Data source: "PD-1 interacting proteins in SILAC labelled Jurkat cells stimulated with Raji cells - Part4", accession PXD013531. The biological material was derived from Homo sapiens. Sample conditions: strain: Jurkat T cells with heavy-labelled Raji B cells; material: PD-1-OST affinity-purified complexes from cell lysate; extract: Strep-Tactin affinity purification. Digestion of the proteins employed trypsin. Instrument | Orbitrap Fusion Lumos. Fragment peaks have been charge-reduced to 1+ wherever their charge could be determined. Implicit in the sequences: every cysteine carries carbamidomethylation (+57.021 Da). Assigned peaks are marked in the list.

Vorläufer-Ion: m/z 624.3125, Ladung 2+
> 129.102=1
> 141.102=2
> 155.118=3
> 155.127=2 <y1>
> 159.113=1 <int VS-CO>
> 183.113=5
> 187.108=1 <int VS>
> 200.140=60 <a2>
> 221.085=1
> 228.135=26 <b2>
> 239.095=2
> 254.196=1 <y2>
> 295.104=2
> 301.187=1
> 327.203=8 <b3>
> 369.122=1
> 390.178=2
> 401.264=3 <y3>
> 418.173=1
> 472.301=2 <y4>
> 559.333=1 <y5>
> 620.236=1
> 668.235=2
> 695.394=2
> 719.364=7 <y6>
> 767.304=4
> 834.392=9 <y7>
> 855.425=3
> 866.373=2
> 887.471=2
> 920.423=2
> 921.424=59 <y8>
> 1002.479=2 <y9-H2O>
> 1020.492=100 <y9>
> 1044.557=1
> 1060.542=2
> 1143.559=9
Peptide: NIVSDCSAFVK[Label:13C(6)15N(2)] (prob. 99%)
Modifications: a heavy SILAC label on K11
Formula: C47[13C]6H86N12[15N]2O18S
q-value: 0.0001
Protein match: Long-chain-fatty-acid--CoA ligase 1 (ACSL1, P33121)
Location: 292-302
Species: Homo sapiens
Measured neutral mass: 1246.610 Da
Order taken from the database: N1-I2